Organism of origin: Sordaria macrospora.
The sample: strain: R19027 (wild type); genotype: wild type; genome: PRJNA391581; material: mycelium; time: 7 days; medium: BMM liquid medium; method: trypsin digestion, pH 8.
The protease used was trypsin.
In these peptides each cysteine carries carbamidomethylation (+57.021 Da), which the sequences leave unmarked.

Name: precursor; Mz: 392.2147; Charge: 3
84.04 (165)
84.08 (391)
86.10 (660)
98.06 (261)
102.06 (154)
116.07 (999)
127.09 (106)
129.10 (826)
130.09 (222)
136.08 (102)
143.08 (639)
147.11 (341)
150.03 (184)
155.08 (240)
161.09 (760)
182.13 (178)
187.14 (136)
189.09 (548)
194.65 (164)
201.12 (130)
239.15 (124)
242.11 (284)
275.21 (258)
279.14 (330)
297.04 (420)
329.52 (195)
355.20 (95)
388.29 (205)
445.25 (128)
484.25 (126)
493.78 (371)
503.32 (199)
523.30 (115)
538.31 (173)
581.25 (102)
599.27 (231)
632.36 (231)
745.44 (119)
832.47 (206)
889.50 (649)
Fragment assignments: [(129.10, "y1-H2O"), (161.09, "a2"), (86.10, "immonium L/I"), (889.50, "y8"), (189.09, "b2"), (84.08, "immonium K-NH3"), (493.78, "y9++"), (147.11, "y1"), (242.11, "int PGS"), (275.21, "y2"), (155.08, "int PG"), (632.36, "y5"), (599.27, "int PGSLED"), (130.09, "y1-NH3"), (832.47, "y7"), (388.29, "y3"), (503.32, "y4"), (329.52, "y9+++"), (84.04, "immonium E-H2O"), (194.65, "y3++"), (102.06, "immonium E"), (201.12, "int SL"), (445.25, "y8++"), (745.44, "y6"), (127.09, "int PG-CO"), (355.20, "int PGSL")]
Rank 1: STPGSLEDLKK (firm)
Modified residues: none | Chemical formula: C50H87N13O19 | Mass error: -1.6 ppm | Share of listed intensity explained: 67% | Bond coverage: 9 of 10 | Species: Sordaria macrospora | Specificity: one end was not made by the enzyme | Residues whose order the peaks leave open: S1-T2